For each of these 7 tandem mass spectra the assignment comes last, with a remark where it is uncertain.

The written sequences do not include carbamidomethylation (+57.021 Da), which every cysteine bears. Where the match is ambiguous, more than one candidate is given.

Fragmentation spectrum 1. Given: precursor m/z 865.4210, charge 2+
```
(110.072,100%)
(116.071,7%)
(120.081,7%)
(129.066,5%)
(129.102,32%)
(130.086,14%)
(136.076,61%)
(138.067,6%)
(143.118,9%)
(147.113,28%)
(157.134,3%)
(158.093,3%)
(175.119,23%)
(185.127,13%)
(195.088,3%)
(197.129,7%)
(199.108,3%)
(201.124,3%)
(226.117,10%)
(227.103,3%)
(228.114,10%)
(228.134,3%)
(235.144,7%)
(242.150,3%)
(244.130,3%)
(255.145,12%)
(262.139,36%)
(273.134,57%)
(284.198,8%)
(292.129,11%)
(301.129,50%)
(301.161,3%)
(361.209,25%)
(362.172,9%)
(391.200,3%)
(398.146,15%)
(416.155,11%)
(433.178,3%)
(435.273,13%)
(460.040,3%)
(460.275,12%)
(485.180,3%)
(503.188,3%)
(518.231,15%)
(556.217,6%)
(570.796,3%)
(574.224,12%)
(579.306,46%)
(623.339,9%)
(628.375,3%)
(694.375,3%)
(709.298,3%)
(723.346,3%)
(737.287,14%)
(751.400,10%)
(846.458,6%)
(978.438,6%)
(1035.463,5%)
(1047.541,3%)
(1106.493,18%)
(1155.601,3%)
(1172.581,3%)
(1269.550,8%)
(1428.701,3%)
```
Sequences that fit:
  HYDSAYQLGAYVVDK picked at isotope +1 (confidence 99%)
Bond coverage: 13 of 14
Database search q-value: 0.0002
Precursor neutral mass: 1728.827 Da (M+1 peak)
Fragment assignments:
147.11 y1
262.14 y2
361.21 y3
460.28 y4
623.34 y5
694.38 y6
751.40 y7
1155.60 y10
1428.70 y13
301.13 b2
416.16 b3
503.19 b4
574.22 b5
737.29 b6
433.18 b7 2+
978.44 b8
1035.46 b9
518.23 b9 2+
1106.49 b10
1269.55 b11
129.10 y1-H2O
130.09 y1-NH3
244.13 y2-H2O
398.15 b3-H2O
485.18 b4-H2O
556.22 b5-H2O
273.13 a2
709.30 a6
129.07 internal GA
242.15 internal QL
292.13 internal YQ
391.20 internal GAYV
110.07 imm. H
136.08 imm. Y

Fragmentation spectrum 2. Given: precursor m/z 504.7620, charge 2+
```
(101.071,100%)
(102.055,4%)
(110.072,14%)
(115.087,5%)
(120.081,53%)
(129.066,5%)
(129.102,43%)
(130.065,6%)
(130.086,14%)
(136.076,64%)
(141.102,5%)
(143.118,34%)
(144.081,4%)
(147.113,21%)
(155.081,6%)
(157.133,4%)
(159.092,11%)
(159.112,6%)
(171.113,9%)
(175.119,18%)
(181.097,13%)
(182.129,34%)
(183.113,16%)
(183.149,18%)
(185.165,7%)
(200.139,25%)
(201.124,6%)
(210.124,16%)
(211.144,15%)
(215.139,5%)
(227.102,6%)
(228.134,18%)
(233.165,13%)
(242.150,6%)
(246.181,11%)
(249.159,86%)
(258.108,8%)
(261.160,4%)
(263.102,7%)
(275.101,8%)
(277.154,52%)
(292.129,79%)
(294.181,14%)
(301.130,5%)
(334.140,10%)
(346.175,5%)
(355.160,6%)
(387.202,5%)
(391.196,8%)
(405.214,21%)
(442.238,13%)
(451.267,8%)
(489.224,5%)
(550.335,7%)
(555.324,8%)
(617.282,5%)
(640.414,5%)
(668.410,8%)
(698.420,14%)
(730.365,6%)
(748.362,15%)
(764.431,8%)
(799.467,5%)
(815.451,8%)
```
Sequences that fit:
  LFGPEE[Methyl]FR (confidence 15%)
  LFGPE[Methyl]EFR (confidence 15%)
These differ only in where the modification sits.
Precursor neutral mass: 1007.509 Da
Fragment assignments for the leading candidate:
175.12 y1
346.18 y5 2+
748.36 y6
261.16 b2
730.37 y6-H2O
233.17 a2
102.06 imm. E
120.08 imm. F

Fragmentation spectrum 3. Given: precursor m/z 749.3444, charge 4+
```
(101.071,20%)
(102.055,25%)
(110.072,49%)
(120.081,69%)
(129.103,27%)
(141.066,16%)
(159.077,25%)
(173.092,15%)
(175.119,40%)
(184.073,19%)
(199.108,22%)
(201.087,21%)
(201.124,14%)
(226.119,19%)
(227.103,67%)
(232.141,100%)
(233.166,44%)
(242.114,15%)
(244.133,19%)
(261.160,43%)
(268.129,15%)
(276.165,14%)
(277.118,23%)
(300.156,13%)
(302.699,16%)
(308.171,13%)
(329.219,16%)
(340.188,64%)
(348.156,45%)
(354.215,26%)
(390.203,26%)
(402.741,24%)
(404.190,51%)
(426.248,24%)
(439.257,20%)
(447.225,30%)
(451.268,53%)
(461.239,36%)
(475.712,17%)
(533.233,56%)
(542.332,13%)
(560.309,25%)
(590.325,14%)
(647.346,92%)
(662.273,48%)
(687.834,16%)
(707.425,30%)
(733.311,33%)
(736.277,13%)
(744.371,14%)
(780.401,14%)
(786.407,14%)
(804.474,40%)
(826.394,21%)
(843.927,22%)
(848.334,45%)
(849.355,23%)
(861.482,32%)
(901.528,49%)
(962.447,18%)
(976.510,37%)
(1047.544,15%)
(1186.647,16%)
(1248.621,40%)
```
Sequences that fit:
  RSS[Phospho]ISQQTVLGHIAQATGTEDAEEGDGR picked at isotope +1 (confidence 35%)
  RS[Phospho]SISQQTVLGHIAQATGTEDAEEGDGR picked at isotope +1 (confidence 30%)
  RSSIS[Phospho]QQTVLGHIAQATGTEDAEEGDGR picked at isotope +1 (confidence 15%)
These differ only in where the modification sits.
Precursor neutral mass: 2993.348 Da (M+1 peak)
Fragment assignments for the leading candidate:
175.12 y1
232.14 y2
404.19 y4
533.23 y5
662.27 y6
733.31 y7
848.33 y8
687.83 b12 2+
744.37 b13 2+
843.93 b15 2+
426.25 b4-H3PO4
849.36 b7-H2O
475.71 b8-H2O 2+
308.17 internal LGH
101.07 imm. Q
102.06 imm. E
110.07 imm. H

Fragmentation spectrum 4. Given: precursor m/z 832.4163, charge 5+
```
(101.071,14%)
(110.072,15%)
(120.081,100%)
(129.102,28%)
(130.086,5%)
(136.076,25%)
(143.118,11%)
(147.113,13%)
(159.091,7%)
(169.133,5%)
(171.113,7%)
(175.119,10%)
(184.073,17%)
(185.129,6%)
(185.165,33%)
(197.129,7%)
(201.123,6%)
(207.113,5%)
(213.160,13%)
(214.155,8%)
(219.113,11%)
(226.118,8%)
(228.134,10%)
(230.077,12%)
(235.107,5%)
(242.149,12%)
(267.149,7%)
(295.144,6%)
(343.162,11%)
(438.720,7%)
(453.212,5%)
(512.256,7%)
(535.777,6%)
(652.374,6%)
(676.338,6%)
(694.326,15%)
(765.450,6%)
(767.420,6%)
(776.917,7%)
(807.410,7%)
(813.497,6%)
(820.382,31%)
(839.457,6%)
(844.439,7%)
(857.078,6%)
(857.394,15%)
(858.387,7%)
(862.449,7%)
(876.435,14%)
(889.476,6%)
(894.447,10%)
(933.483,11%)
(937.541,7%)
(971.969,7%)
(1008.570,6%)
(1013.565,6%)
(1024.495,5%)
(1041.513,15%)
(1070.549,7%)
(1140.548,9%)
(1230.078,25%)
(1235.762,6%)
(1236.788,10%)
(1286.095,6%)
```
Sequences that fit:
  VIPPAWNQLSFFAVQPGESFHDVEEVYHASKEELEK picked at isotope +1 (confidence 50%)
  VIPPAWN[Deamidated]QLSFFAVQPGESFHDVEEVYHASKEELEK (confidence 5%)
Deamidation and a 13C precursor both add about 1 Da.
Precursor neutral mass: 4157.045 Da (M+1 peak)
Fragment assignments for the leading candidate:
147.11 y1
862.45 y7
933.48 y8
1070.55 y9
535.78 y9 2+
1230.08 y21 2+
820.38 y21 3+
213.16 b2
129.10 y1-H2O
130.09 y1-NH3
844.44 y7-H2O
185.17 a2
143.12 internal AV-CO
171.11 internal AV
201.12 internal LS
207.11 internal SF-CO
214.16 internal QL-CO
219.11 internal FA
226.12 internal QP
228.13 internal VQ
235.11 internal SF
242.15 internal QL
267.15 internal FF-CO
295.14 internal FF
453.21 internal SFFA
694.33 internal PPAWNQ
101.07 imm. Q
110.07 imm. H
120.08 imm. F
136.08 imm. Y
159.09 imm. W

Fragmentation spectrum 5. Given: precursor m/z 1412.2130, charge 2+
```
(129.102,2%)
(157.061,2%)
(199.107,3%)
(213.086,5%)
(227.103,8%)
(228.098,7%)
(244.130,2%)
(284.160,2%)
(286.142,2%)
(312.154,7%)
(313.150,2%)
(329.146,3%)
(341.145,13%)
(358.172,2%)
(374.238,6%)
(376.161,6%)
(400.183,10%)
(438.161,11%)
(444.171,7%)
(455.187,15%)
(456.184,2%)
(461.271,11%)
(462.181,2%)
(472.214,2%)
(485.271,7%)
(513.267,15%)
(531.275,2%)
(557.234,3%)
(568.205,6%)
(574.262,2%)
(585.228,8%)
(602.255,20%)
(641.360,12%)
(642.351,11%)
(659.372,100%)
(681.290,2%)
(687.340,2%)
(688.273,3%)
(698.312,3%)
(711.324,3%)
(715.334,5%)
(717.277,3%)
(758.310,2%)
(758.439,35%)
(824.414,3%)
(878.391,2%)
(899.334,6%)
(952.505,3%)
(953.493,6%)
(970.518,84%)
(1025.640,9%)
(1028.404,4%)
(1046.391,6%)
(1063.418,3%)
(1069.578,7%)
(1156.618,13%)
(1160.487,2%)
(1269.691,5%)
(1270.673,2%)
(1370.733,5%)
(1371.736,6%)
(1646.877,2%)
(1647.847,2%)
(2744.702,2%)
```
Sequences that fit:
  SSATDPENNFIYLTISVPDVPTSNLK picked at isotope +1 (confidence 98%)
Bond coverage: 13 of 25
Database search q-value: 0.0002
Precursor neutral mass: 2822.411 Da (M+1 peak)
Fragment assignments:
374.24 y3
461.27 y4
659.37 y6
758.44 y7
970.52 y9
1069.58 y10
1156.62 y11
1269.69 y12
1370.73 y13
1646.88 y15
462.18 b5
688.27 b7
1063.42 b10
129.10 y1-H2O
641.36 y6-H2O
642.35 y6-NH3
952.51 y9-H2O
953.49 y9-NH3
157.06 b2-H2O
228.10 b3-H2O
329.15 b4-H2O
444.17 b5-H2O
899.33 b9-NH3
1046.39 b10-NH3
199.11 internal PT
213.09 internal DP
227.10 internal PE
284.16 internal SVP
312.15 internal VPD
341.15 internal PEN
376.16 internal NNF
400.18 internal PTSN
455.19 internal PENN
513.27 internal PTSNL
602.26 internal PENNF
715.33 internal PENNFI
1371.74 y13 13C

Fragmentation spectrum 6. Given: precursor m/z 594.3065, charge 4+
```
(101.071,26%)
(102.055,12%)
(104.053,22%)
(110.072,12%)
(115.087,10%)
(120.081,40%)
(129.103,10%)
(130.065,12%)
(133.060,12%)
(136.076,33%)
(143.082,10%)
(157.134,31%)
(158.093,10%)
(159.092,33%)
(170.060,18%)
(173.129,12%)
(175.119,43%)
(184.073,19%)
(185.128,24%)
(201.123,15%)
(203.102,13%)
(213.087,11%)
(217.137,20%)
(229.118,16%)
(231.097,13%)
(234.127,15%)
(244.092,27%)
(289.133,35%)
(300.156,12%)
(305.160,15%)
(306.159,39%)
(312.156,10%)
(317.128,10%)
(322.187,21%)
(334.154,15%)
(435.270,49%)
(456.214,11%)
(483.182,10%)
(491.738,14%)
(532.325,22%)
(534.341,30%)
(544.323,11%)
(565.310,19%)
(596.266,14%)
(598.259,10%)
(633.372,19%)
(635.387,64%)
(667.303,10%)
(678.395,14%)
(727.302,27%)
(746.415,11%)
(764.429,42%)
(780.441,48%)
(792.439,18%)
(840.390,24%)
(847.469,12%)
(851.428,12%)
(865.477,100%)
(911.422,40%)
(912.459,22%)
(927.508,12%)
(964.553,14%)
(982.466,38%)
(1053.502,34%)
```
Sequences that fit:
  MISHEELAAALDQVTETVIFR picked at isotope +1 (confidence 90%)
  MISHEELAAALDQ[Deamidated]VTETVIFR (confidence 10%)
Deamidation and a 13C precursor both add about 1 Da.
Bond coverage: 14 of 20
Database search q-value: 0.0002
Precursor neutral mass: 2373.197 Da (M+1 peak)
Fragment assignments for the leading candidate:
175.12 y1
322.19 y2
435.27 y3
534.34 y4
635.39 y5
764.43 y6
865.48 y7
964.55 y8
598.26 b5
727.30 b6
840.39 b7
911.42 b8
456.21 b8 2+
982.47 b9
491.74 b9 2+
1053.50 b10
158.09 y1-NH3
305.16 y2-NH3
746.42 y6-H2O
847.47 y7-H2O
217.14 a2
115.09 internal AA-CO
143.08 internal AA
157.13 internal LA-CO
173.13 internal IS-CO
185.13 internal LA
201.12 internal IS
203.10 internal TE-CO
213.09 internal TE-H2O
229.12 internal LD
231.10 internal TE
244.09 internal DQ
300.16 internal ALD
483.18 internal SHEE
101.07 imm. Q
102.06 imm. E
104.05 imm. M
110.07 imm. H
120.08 imm. F

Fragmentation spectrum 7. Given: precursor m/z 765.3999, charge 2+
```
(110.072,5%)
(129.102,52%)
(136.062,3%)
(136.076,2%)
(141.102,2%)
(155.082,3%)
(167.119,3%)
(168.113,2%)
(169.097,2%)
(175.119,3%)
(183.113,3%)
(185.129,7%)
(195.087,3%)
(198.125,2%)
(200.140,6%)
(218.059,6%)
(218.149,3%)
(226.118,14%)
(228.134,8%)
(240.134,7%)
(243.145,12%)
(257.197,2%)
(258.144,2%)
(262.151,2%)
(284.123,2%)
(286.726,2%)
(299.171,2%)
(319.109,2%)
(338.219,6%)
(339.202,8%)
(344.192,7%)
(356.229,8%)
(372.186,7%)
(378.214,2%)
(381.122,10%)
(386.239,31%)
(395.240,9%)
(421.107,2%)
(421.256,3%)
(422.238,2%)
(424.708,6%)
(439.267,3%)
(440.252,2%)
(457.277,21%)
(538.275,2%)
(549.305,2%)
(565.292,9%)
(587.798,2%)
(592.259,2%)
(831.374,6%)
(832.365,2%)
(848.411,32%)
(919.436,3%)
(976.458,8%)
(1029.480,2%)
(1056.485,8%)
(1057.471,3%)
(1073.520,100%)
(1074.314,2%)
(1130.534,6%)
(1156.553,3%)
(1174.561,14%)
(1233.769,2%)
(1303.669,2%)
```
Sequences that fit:
  INKTPGAPGE[Methyl]STTSR (confidence 30%)
Precursor neutral mass: 1528.785 Da
Fragment assignments:
175.12 y1
262.15 y2
848.41 y8
424.71 y8 2+
1073.52 y11
1174.56 y12
228.13 b2
356.23 b3
457.28 b4
1056.49 y11-NH3
1156.55 y12-H2O
338.22 b3-H2O
339.20 b3-NH3
439.27 b4-H2O
440.25 b4-NH3
200.14 a2
141.10 internal AP-CO
155.08 internal PG
169.10 internal AP
226.12 internal PGA
243.15 internal NK
344.19 internal NKT

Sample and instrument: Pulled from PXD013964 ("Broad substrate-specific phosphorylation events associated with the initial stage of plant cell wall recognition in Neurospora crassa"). Sample species: Neurospora crassa. Digestion was done with trypsin. The data come from Q Exactive.